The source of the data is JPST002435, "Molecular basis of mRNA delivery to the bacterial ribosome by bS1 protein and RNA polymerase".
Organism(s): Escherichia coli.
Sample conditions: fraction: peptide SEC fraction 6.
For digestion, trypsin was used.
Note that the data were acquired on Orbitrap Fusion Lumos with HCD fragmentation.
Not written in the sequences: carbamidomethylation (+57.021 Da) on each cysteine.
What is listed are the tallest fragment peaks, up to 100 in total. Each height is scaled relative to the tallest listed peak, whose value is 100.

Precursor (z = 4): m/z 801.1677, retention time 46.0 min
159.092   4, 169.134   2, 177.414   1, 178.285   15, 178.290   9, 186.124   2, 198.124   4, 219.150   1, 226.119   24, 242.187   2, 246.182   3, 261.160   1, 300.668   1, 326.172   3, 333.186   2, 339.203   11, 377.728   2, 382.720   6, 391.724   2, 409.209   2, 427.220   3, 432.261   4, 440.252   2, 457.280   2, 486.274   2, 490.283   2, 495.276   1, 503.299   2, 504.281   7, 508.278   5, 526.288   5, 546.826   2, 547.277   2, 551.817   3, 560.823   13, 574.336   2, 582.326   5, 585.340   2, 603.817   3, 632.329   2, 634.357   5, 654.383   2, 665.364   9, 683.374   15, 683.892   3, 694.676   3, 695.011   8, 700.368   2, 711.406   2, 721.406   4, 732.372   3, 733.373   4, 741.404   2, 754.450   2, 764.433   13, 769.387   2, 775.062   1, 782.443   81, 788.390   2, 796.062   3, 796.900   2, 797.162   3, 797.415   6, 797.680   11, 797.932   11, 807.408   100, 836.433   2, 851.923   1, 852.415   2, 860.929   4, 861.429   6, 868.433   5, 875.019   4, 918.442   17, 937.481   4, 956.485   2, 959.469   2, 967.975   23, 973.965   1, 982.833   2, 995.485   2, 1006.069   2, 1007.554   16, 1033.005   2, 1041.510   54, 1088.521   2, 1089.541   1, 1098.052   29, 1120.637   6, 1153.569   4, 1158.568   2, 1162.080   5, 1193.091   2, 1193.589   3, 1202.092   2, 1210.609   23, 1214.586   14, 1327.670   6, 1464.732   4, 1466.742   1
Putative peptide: AGKPVETVPQIFVDQQHIGGYTDFAAWVK (prob. 0.99)
Error: +3.8 ppm
Explained intensity: 83%
Bond coverage: 20 of 28
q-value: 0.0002
Source protein: Glutaredoxin 1 (grxA, P68688)
Protein positions: 52-80
Stretches of unproven order: A1-E6, G19-Y21, V28-K29
Assigned peaks:
mz,ion
807.408,y21³⁺
782.443,b8
1041.510,y18²⁺
1098.052,y19²⁺
226.119,internal PQ
1210.609,y21²⁺
967.975,y17²⁺
918.442,y16²⁺
1007.554,b10
683.374,b7
1214.586,y11
764.433,b8-H2O
560.823,b11²⁺
339.203,internal PQI
665.364,b7-H2O
695.011,y18³⁺ iso1
504.281,b10²⁺
1120.637,b11
382.720,b8-H2O²⁺
1327.670,y12
861.429,y15²⁺ iso1
582.326,b6
1162.080,y20²⁺
526.288,internal PVETV
634.357,b12²⁺
721.406,y6
860.929,y15²⁺
432.261,y3
159.092,W immonium
937.481,y8
1464.732,y13
1153.569,y20-NH3²⁺
198.124,internal PQ-CO
551.817,b11-H2O²⁺
694.676,y18³⁺
326.172,internal PVE
683.892,b13²⁺
246.182,y2
427.220,internal PVET
732.372,y19³⁺
836.433,y7
186.124,internal GK
391.724,b8²⁺
440.252,b9²⁺
574.336,y5
503.299,y4
959.469,y17-NH3²⁺
1033.005,y18-NH3²⁺
852.415,y15-NH3²⁺
333.186,b7-H2O²⁺
486.274,y4-NH3
788.390,y14-NH3²⁺
1202.092,y21-NH3²⁺
754.450,a8
741.404,b14²⁺
585.340,internal PQIFV
796.900,y14²⁺
700.368,internal PQIFVD
851.923,y15-H2O²⁺
261.160,internal IF
775.062,y20³⁺
1089.541,y19-NH3²⁺
495.276,b10-H2O²⁺